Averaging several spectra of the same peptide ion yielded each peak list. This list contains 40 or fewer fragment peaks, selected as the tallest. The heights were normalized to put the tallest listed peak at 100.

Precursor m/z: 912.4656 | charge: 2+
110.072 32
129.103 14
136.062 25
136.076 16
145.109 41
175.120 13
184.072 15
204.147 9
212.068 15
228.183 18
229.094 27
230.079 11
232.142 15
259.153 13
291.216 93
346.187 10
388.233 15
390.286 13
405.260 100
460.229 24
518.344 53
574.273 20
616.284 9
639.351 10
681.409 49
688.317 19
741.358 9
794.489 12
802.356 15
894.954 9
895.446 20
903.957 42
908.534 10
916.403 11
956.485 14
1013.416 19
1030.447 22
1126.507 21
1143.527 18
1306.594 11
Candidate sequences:
1) [iTRAQ4plex]-SNNNNNNNLYINK[iTRAQ4plex], confident, 99%
Formula: C70[13C]6H122N24[15N]2O26 | Calculated monoisotopic mass: 1822.9166 Da | Share of listed intensity explained: 74% | Bonds covered: 12 of 12
Identified fragments:
  136.076 imm(Y)
  145.109 tag ion
  204.147 a1+
  229.094 int. NN
  232.142 b1+
  291.216 y1+
  346.187 b2+
  388.233 y2-NH3+
  405.260 y2+
  460.229 b3+
  518.344 y3+
  574.273 b4+
  681.409 y4+
  688.317 b5+
  794.489 y5+
  802.356 b6+
  903.957 prec-NH3++
  908.534 y6+
  916.403 b7+
  1013.416 b8-NH3+
  1030.447 b8+
  1126.507 b9-NH3+
  1143.527 b9+
  1306.594 b10+

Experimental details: The sample was sourced from Plasmodium falciparum. Fragmentation method: HCD.